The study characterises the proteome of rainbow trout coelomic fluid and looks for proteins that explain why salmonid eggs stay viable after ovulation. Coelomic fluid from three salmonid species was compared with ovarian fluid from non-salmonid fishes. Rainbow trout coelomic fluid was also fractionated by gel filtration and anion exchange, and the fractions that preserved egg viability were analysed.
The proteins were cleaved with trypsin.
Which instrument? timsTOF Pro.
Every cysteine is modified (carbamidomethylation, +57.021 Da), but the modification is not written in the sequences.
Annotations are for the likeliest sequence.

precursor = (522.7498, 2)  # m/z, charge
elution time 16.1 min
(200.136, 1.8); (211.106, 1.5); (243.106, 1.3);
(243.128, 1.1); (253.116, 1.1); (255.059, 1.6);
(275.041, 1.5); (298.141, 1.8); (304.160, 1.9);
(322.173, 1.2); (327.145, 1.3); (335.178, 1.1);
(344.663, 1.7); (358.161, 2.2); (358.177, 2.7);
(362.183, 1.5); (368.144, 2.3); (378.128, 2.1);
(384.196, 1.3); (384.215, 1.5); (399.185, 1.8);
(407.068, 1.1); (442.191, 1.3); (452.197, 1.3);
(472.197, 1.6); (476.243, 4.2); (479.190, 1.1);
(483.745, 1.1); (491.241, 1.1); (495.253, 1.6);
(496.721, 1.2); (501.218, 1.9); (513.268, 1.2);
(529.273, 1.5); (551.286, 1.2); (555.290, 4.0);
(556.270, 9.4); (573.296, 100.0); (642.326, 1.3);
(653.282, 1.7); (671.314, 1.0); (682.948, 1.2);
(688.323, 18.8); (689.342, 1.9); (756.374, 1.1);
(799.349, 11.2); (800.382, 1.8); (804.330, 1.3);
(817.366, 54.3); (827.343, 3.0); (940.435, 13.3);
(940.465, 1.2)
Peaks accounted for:
mz,ion
304.160,y(2)
476.243,y(4)
573.296,y(5)
688.323,y(6)
344.663,y(6)++
817.366,y(7)
472.197,b(4)
555.290,y(5)-H2O
556.270,y(5)-NH3
799.349,y(7)-H2O
211.106,b(2)-NH3
200.136,a(2)
358.161,internal IED
399.185,internal PTAE
Best candidate: NIEDPTAER - 99%
Chemical formula: C42H69N13O18
Precursor mass error: -3.2 ppm
Intensity explained: 76%
Cleavages seen: 5 of 8
Neutral mass: 1043.485 Da